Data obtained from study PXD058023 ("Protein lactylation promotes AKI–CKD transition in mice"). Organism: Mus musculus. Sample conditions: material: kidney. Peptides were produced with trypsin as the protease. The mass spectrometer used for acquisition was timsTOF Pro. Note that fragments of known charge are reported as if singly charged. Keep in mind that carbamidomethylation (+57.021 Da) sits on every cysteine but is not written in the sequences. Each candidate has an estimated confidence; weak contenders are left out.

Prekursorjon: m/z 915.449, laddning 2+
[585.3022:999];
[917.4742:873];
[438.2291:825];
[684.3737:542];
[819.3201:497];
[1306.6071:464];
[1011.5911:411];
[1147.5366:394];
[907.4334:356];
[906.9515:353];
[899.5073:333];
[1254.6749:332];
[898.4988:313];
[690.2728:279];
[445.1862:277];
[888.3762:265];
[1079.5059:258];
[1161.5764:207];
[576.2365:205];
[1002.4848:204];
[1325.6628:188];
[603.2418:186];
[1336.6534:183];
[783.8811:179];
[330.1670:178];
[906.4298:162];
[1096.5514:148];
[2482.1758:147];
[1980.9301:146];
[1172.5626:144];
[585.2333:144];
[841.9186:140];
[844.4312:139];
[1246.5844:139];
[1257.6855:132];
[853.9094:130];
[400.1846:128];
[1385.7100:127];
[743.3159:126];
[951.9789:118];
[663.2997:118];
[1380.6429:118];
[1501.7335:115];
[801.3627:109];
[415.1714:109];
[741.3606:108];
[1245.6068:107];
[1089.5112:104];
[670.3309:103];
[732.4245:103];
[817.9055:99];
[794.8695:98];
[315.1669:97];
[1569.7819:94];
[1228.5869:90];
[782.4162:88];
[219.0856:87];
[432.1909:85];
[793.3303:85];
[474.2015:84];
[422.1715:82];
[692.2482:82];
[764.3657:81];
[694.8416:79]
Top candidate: SEIDMNEIK[hydroxyisobutyryl]VFYQK (confidence 90%)
Modifications: hydroxyisobutyrylation on K9; Explained intensity: 43%; Order not fixed by the main ion series: S1-I3, Y12-K14
Annotation:
[585.3022:999] <y4+>;
[917.4742:873] <n/a>;
[438.2291:825] <y3+>;
[684.3737:542] <y5+>;
[819.3201:497] <b7+>;
[1306.6071:464] <n/a>;
[1011.5911:411] <y7+>;
[1147.5366:394] <n/a>;
[907.4334:356] <n/a>;
[906.9515:353] <parent-NH3++>;
[899.5073:333] <y6+ 13C>;
[1254.6749:332] <y9+>;
[898.4988:313] <y6+>;
[690.2728:279] <b6+>;
[445.1862:277] <b4+>;
[888.3762:265] <n/a>;
[1079.5059:258] <n/a>;
[1161.5764:207] <n/a>;
[576.2365:205] <b5+>;
[1002.4848:204] <n/a>;
[1325.6628:188] <n/a>;
[603.2418:186] <n/a>;
[1336.6534:183] <n/a>;
[783.8811:179] <n/a>;
[330.1670:178] <b3+>;
[906.4298:162] <n/a>;
[1096.5514:148] <n/a>;
[2482.1758:147] <n/a>;
[1980.9301:146] <n/a>;
[1172.5626:144] <n/a>;
[585.2333:144] <n/a>;
[841.9186:140] <n/a>;
[844.4312:139] <n/a>;
[1246.5844:139] <n/a>;
[1257.6855:132] <n/a>;
[853.9094:130] <n/a>;
[400.1846:128] <n/a>;
[1385.7100:127] <y10+>;
[743.3159:126] <n/a>;
[951.9789:118] <n/a>;
[663.2997:118] <n/a>;
[1380.6429:118] <n/a>;
[1501.7335:115] <n/a>;
[801.3627:109] <n/a>;
[415.1714:109] <n/a>;
[741.3606:108] <n/a>;
[1245.6068:107] <b10+>;
[1089.5112:104] <n/a>;
[670.3309:103] <n/a>;
[732.4245:103] <n/a>;
[817.9055:99] <n/a>;
[794.8695:98] <n/a>;
[315.1669:97] <n/a>;
[1569.7819:94] <n/a>;
[1228.5869:90] <b10-NH3+>;
[782.4162:88] <n/a>;
[219.0856:87] <n/a>;
[432.1909:85] <n/a>;
[793.3303:85] <n/a>;
[474.2015:84] <int. IDMN>;
[422.1715:82] <n/a>;
[692.2482:82] <n/a>;
[764.3657:81] <n/a>;
[694.8416:79] <n/a>